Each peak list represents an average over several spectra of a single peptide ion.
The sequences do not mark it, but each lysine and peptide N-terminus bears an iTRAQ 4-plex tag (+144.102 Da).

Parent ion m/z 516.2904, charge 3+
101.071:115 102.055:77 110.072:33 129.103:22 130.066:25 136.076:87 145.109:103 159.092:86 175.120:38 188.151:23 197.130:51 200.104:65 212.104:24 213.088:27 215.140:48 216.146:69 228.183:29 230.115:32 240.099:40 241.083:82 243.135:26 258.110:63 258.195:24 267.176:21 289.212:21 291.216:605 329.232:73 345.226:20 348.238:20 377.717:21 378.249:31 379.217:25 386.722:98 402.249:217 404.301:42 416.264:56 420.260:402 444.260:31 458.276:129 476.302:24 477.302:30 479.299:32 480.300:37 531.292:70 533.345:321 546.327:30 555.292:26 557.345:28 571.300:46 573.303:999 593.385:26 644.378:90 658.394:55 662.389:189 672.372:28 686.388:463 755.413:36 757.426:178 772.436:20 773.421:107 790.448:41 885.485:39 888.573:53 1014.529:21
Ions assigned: 101.071: Q immonium, 102.055: E immonium, 145.109: intact tag, 188.151: a1, 200.104: AQ internal, 215.140: LE-CO internal, 216.146: b1, 230.115: QE-CO internal, 240.099: QE-H2O internal, 243.135: LE internal, 258.110: QE internal, 267.176: y3(2+), 291.216: y1, 329.232: b2, 386.722: y5-H2O(2+), 402.249: y2-H2O, 420.260: y2, 458.276: b3, 533.345: y3, 555.292: b4-H2O, 573.303: b4, 644.378: y4-H2O, 658.394: a5, 662.389: y4, 686.388: b5, 757.426: b6, 772.436: y5-H2O, 773.421: y5-NH3, 790.448: y5, 885.485: b7, 1014.529: b8
Suggested sequence: ALEDLAQELEK, confident, 99%
Modified residues: only the fixed ones | Chemical formula: C62[13C]6H115N15[15N]2O23 | Backbone bonds with an ion: 10 of 10 | Order not fixed by the main ion series: none

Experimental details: The origin of the sample is Plasmodium falciparum. Fragmentation by HCD.